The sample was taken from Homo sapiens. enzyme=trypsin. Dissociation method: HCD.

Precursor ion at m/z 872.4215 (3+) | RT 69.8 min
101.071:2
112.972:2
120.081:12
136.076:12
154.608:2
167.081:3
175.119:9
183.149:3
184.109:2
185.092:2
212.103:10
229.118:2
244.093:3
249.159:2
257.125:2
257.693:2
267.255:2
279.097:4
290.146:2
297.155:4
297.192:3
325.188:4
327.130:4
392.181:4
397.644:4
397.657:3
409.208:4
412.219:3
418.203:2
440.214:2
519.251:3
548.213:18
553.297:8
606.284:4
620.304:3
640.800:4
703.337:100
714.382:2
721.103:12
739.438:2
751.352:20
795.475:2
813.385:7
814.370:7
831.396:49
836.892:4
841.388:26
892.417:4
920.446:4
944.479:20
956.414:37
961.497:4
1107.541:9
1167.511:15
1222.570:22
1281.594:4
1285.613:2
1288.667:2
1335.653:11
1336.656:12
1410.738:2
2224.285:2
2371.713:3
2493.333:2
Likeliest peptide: DREM[+15.9949]PPVDPNILDYIQPSTQDR
Posterior probability: 99%
Formula: C111H175N31O40S
Theoretical neutral mass: 2614.2333 Da
Protein's organism: Homo sapiens
Annotation:
imm(Q)	101.071
imm(Y)	136.076
PS-H2O internal	167.081
y1	175.119
PN-CO internal	184.109
PS internal	185.092
PN internal	212.103
LD internal	229.118
QD internal	244.093
DY internal	279.097
y2	290.146
PNI internal	325.188
DPN internal	327.130
LDY internal	392.181
PPVD internal	409.208
y3	418.203
DPNI internal	440.214
y4	519.251
b4	548.213
PNILD internal	553.297
y5	606.284
PPVDPN internal	620.304
b11 2+	640.800
y6	703.337
y7-H2O	813.385
y7-NH3	814.370
y7	831.396
b7	841.388
b8-CH4SO	892.417
y8	944.479
b8	956.414
y9	1107.541
b10	1167.511
y10	1222.570
y11	1335.653
y11 M+1	1336.656